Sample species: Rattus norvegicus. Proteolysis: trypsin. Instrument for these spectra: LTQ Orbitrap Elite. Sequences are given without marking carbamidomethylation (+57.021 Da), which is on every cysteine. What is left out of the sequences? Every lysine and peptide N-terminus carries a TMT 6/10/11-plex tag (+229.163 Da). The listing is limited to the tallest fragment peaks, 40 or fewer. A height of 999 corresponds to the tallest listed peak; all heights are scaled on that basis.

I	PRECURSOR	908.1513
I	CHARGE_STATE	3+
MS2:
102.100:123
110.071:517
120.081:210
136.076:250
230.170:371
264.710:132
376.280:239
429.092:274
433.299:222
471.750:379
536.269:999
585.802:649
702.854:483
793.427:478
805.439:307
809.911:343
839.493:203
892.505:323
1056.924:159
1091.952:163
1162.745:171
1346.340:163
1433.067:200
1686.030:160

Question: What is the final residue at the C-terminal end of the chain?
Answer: Lysine (K)

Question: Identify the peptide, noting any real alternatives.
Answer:
1. AEFEVHEVYAVDVLVSSGEGK, 99%

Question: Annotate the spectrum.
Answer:
110.071  H immonium
120.081  F immonium
136.076  Y immonium
230.170  intact tag
376.280  y1
433.299  y2
471.750  b6^2
536.269  b7^2
585.802  b8^2
702.854  b10^2
793.427  y6
805.439  b5
809.911  b12^2
892.505  y7